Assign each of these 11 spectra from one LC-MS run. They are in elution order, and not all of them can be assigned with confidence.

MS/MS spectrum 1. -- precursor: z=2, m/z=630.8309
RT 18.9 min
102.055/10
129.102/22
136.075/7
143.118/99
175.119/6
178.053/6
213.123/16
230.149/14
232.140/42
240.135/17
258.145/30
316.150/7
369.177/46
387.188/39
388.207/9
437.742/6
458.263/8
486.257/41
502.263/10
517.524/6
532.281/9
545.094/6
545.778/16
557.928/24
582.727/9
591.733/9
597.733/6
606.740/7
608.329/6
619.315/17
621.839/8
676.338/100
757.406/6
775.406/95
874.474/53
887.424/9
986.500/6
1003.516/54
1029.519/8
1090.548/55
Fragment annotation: 102.055 Imm-E; 143.118 a1; 175.119 y1; 230.149 a2; 232.140 y2; 240.135 b2-18; 258.145 b2; 316.150 int SEV; 369.177 b3-18; 387.188 b3; 388.207 y8^2; 437.742 y9^2; 458.263 a4; 486.257 b4; 502.263 y10^2; 532.281 y5; 545.778 y11^2; 619.315 y6; 676.338 y7; 775.406 y8; 874.474 y9; 986.500 y10-17; 1003.516 y10; 1029.519 b10; 1090.548 y11
Putative IDs: {"(cam)-LSEVVGSGKDGR": 0.85}
Formula: C51H89N17O20 | Error: +0.2 ppm | Bond coverage: 9 of 11 | Observed mass: 1259.647 Da

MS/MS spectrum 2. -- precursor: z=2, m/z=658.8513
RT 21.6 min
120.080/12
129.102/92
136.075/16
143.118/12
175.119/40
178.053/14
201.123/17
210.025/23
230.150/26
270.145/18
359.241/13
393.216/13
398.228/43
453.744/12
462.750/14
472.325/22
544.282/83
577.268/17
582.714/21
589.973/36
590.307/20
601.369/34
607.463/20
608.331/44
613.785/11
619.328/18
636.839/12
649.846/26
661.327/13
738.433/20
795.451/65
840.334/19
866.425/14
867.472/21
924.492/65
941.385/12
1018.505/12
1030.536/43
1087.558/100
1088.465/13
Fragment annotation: 136.075 Imm-Y; 175.119 y1; 230.150 b2; 359.241 y3; 393.216 b3; 398.228 y6^2; 453.744 y7-18^2; 462.750 y7^2; 472.325 y4; 544.282 y8^2; 601.369 y5; 608.331 y9^2; 649.846 precursor-18^2; 795.451 y6; 924.492 y7; 1087.558 y8
Putative IDs: {"TKYEH(cam)ELALR": 0.70}
Observed mass: 1315.688 Da

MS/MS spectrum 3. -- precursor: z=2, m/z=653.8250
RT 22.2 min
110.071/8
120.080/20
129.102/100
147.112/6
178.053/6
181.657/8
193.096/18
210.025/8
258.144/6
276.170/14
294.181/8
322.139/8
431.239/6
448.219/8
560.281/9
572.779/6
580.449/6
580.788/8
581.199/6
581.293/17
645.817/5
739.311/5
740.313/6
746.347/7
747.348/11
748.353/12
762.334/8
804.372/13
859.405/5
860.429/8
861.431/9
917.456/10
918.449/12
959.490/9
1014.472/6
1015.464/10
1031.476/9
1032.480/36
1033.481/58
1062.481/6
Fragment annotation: 110.071 Imm-H; 120.080 Imm-F; 129.102 y1-18; 147.112 y1; 276.170 b2; 294.181 y2; 431.239 y3; 448.219 b3; 560.281 y4; 746.347 y6; 1031.476 y8
Putative IDs: {"FKD(cam)LGEEHFK": 0.70}
Observed mass: 1305.635 Da

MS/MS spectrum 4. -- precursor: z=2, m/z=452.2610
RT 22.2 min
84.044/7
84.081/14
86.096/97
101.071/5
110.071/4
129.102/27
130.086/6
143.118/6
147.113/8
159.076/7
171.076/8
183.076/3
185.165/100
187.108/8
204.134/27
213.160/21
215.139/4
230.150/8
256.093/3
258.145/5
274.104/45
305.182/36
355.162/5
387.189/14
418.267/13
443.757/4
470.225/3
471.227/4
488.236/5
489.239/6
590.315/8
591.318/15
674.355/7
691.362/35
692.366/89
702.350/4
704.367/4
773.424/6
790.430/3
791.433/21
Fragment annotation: 84.081 Imm-K-17; 86.096 Imm-L/I; 129.102 y1-18; 130.086 y1-17; 147.113 y1; 159.076 int GT; 185.165 a2; 213.160 b2; 215.139 int TL; 256.093 int E(cam)S-18; 274.104 int E(cam)S; 418.267 y4; 691.362 y6; 790.430 y7
Putative IDs: {"IVE(cam)SGTLK": 0.65}
Observed mass: 902.507 Da

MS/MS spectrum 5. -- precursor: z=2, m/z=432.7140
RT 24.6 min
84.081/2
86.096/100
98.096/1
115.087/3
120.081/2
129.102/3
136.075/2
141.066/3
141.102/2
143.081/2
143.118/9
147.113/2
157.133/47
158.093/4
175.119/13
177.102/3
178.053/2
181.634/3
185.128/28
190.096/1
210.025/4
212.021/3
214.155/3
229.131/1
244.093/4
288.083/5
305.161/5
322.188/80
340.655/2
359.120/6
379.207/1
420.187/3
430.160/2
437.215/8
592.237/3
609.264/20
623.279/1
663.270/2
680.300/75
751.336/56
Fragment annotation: 86.096 Imm-L/I; 115.087 int AA-28; 120.081 Imm-F; 143.081 int AA; 157.133 a2; 158.093 y1-17; 175.119 y1; 185.128 b2; 244.093 int AD(cam); 288.083 int D(cam)D; 305.161 y2-17; 322.188 y2; 340.655 y5^2; 359.120 int AD(cam)D; 420.187 y3-17; 430.160 int AAD(cam)D; 437.215 y3; 592.237 y4-17; 609.264 y4; 663.270 y5-17; 680.300 y5; 751.336 y6
Putative IDs: {"LAAD(cam)DFR": 0.75}
Observed mass: 863.413 Da

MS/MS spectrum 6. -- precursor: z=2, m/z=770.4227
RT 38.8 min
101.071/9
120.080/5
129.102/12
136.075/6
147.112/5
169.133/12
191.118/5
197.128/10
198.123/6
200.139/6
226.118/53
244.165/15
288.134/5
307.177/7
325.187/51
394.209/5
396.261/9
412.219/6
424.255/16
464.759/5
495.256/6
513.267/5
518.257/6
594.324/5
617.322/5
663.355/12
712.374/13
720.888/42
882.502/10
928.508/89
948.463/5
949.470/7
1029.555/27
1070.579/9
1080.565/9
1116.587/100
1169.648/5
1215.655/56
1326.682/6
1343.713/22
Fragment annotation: 101.071 Imm-Q; 169.133 a2; 197.128 b2; 198.123 int PQ-28; 226.118 int PQ; 307.177 b3-18; 325.187 b3; 396.261 a4; 412.219 int PQVS; 424.255 b4; 464.759 y8^2; 513.267 int PQVST; 518.257 y4; 594.324 b6-18; 617.322 y5; 663.355 y12-18^2; 712.374 y13-17^2; 720.888 y13^2; 928.508 y8; 1029.555 y9; 1116.587 y10; 1215.655 y11; 1326.682 y12-17; 1343.713 y12
Putative IDs: {"VPQVSTPTLVEVS(fo)R": 0.85}
Formula: C67H114N18O23 | Error: +0.3 ppm | Bond coverage: 8 of 13 | Observed mass: 1538.831 Da

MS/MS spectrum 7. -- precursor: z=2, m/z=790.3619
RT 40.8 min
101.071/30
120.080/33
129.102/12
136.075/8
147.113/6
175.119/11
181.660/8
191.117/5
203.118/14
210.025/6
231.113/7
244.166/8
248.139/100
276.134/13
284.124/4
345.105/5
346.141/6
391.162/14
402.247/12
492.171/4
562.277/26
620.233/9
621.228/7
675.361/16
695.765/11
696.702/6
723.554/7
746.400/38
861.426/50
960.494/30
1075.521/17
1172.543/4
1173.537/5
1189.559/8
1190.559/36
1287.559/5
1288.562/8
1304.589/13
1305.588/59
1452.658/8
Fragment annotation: 101.071 a1; 120.080 Imm-F; 175.119 y1; 248.139 a2; 276.134 b2; 345.105 int DND; 391.162 b3; 402.247 y3; 492.171 int FDND; 562.277 y4; 620.233 b5; 675.361 y5; 746.400 y6; 861.426 y7; 960.494 y8; 1075.521 y9; 1172.543 y10-17; 1173.537 y10-17 iso1; 1189.559 y10; 1287.559 y11-17; 1288.562 y11-17 iso1; 1304.589 y11
Putative IDs: {"(cam)-AFDNDVDALC(cam)NLR": 0.70}
Observed mass: 1578.709 Da

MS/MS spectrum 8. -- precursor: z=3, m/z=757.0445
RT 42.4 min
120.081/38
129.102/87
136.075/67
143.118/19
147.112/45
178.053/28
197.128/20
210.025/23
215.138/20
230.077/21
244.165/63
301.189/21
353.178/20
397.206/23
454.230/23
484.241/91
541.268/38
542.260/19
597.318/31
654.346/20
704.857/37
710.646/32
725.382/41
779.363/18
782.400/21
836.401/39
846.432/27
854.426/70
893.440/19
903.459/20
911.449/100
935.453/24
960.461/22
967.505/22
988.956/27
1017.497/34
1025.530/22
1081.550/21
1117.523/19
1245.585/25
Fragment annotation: 129.102 y1-18; 136.075 Imm-Y; 147.112 y1; 397.206 y3; 484.241 y4; 597.318 y5; 725.382 y6; 836.401 y7-18; 846.432 b7; 854.426 y7; 893.440 b15^2; 967.505 y8; 1081.550 y9
Putative IDs: {"SKELTTE(cam)IDNNIEQISSYK": 0.20, "SKE(cam)LTTEIDNNIEQISSYK": 0.20, "(cam)-SKELTTEIDNNIEQISSYK": 0.20, "SK(cam)ELTTEIDNNIEQISSYK": 0.10}
Observed mass: 2268.112 Da

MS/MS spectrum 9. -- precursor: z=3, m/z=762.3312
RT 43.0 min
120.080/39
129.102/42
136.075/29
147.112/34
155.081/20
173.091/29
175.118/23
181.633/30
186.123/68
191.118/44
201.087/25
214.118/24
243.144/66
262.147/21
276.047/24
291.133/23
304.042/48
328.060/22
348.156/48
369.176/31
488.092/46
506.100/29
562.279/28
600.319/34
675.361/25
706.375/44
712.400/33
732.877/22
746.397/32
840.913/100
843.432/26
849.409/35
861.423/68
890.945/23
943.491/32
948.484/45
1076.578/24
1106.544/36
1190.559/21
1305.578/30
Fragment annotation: 129.102 y1-18; 136.075 Imm-Y; 147.112 y1; 276.047 a2; 304.042 b2; 488.092 b4-18; 506.100 b4; 675.361 y11^2; 706.375 y6; 732.877 y12^2; 840.913 y14^2; 1076.578 y9
Putative IDs: {"C(pyrocam)C(cam)DSVSEDC(cam)IKELPEYAVK": 0.40}
Observed mass: 2283.972 Da

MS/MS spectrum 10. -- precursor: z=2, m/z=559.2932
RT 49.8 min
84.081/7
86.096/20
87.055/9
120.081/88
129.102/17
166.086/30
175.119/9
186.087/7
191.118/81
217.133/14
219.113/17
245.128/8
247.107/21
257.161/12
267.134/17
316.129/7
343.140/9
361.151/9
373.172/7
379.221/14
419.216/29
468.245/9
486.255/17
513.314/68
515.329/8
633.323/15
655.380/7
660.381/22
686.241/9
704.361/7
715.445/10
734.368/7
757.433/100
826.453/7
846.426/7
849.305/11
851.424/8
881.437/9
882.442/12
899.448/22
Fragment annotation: 87.055 Imm-N; 120.081 Imm-F; 175.119 y1; 186.087 int AN; 217.133 int PF-28; 219.113 a2; 245.128 int PF; 247.107 b2; 257.161 y5^2; 343.140 b3-18; 361.151 b3; 379.221 y7^2; 513.314 y5; 660.381 y6; 757.433 y7
Putative IDs: {"(fo)-FANPFPAAVR": 0.55}
Observed mass: 1116.572 Da

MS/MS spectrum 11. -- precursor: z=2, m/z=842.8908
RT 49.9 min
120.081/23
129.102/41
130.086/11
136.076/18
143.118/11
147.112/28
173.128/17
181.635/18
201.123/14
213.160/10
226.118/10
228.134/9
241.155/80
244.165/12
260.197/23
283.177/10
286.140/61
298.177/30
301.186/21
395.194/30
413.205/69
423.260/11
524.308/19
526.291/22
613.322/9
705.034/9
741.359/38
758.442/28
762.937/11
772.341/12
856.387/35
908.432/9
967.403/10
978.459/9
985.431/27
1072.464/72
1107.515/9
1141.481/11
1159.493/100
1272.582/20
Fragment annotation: 129.102 y1-18; 130.086 y1-17; 136.076 Imm-Y; 147.112 y1; 173.128 int LS-28; 201.123 int LS; 213.160 a2; 241.155 b2; 260.197 y2; 286.140 int LGD; 298.177 b3; 395.194 b4-18; 413.205 b4; 423.260 y3; 524.308 y4; 526.291 b5; 613.322 b6; 741.359 y6; 856.387 y7; 985.431 y8; 1072.464 y9; 1141.481 y10-18; 1159.493 y10; 1272.582 y11
Putative IDs: {"(fo)-VLGDLSSEDGC(cam)TYLK": 0.85}
Formula: C71H113N17O28S | Error: +0.5 ppm | Bond coverage: 12 of 14 | Observed mass: 1683.767 Da

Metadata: The sample was sourced from Mus musculus. Recorded for this sample: material: keratinocytes; genotype: Cre-inducible TurboID-MAP3K1 transgenic. Digestion: trypsin. Fragmentation: HCD; instrument: Orbitrap Eclipse.